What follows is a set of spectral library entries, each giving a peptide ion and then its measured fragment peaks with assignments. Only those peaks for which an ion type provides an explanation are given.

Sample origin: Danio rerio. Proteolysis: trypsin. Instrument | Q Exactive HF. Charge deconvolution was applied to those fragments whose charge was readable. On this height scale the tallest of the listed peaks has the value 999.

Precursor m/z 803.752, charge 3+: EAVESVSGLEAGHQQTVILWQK
173.09 <196> <a_2+>
173.13 <78> <internal TV-CO>
183.08 <110> <b_2-H2O+>
201.09 <398> <b_2+>
201.12 <196> <internal TV>
229.12 <312> <internal VE>
257.16 <99> <y_2-H2O+>
258.14 <226> <y_2-NH3+>
275.17 <197> <y_2+>
282.14 <242> <b_3-H2O+>
300.15 <155> <b_3+>
461.25 <277> <y_3+>
498.22 <104> <b_5-H2O+>
574.34 <298> <y_4+>
687.42 <152> <y_5+>
704.88 <79> <y_12++>
889.46 <71> <y_16-NH3++>
947.51 <81> <y_17++>
1055.54 <239> <y_19++>
1143.64 <119> <y_9+>
1280.70 <86> <y_10+>
1520.78 <128> <y_13-NH3+>
1707.92 <309> <y_15+>
1794.95 <999> <y_16+>
1981.06 <521> <y_18+>
Confidence: very strong, 99%

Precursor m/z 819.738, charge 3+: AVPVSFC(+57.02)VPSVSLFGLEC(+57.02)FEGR
171.11 <100> <b_2+>
175.12 <248> <y_1+>
232.14 <175> <y_2+>
508.26 <109> <y_4+>
668.28 <425> <y_5+>
690.33 <422> <internal PVSFC(+57.02)V>
761.37 <137> <b_7+>
797.33 <450> <y_6+>
860.44 <90> <b_8+>
910.41 <190> <y_7+>
967.43 <999> <y_8+>
1114.50 <714> <y_9+>
1212.60 <61> <b_12-H2O+>
1314.61 <118> <y_11+>
Confidence: very strong, 99%